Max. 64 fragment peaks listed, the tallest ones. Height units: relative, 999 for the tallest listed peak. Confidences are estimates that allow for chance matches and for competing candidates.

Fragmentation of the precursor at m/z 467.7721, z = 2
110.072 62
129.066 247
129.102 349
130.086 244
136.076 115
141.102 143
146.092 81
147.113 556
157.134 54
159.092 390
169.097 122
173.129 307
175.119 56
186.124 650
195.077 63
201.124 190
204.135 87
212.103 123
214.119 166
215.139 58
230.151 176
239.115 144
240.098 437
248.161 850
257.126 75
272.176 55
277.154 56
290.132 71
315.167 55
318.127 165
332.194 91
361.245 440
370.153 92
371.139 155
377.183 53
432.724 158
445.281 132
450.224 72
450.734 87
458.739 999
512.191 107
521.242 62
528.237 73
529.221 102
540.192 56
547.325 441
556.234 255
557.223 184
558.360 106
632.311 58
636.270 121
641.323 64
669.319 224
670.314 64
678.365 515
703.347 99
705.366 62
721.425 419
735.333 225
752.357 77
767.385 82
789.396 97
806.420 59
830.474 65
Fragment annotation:
m/z 129.102: y(1)-18
m/z 130.086: y(1)-17
m/z 136.076: immonium Y
m/z 147.113: y(1)
m/z 186.124: a(2)
m/z 204.135: y(2)
m/z 214.119: b(2)
m/z 315.167: y(3)-17
m/z 332.194: y(3)
m/z 377.183: b(3)
m/z 445.281: y(4)
m/z 558.360: y(5)
m/z 721.425: y(6)
Top hit: NVYLIQGK (0.99)
Modifications: none | Bonds covered: 6 of 7 | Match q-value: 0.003 | Source protein: Procollagen-lysine,2-oxoglutarate 5-dioxygenase 2 (Plod2, Q9R0B9) | Residues: 463-470 | Precursor neutral mass: 933.530 Da | Peptide ends: one end was not made by the enzyme | Stretches of unproven order: N1-V2

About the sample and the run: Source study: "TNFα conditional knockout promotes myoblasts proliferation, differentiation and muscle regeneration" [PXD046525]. This one is from Mus musculus. The peptides result from digestion with trypsin. Mass spectrometer Orbitrap Exploris 480, fragmentation HCD.